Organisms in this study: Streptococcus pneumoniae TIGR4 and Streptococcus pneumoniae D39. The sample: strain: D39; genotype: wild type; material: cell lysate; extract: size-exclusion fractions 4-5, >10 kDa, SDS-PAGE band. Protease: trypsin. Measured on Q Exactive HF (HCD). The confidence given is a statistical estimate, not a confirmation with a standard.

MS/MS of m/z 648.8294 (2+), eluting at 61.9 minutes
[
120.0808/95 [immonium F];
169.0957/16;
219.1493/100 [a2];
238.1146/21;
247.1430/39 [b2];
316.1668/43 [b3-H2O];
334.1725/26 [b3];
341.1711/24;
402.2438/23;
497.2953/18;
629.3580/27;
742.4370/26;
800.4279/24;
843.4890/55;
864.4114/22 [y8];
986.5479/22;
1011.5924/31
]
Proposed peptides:
1) VFSVGGDLVEM(ox)K, high
PTMs: oxidation on M11
Precursor mass error: +0.9 ppm
Backbone bonds with an ion: 3 of 11
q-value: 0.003
Source protein: Trans-2-decenoyl-[acyl-carrier-protein] isomerase (fabM, Q8DR19)
Protein positions: 58-69
Taxon: Streptococcus pneumoniae
Precursor neutral mass: 1295.644 Da
Residues the ladder does not order: V1-F2, G5-K12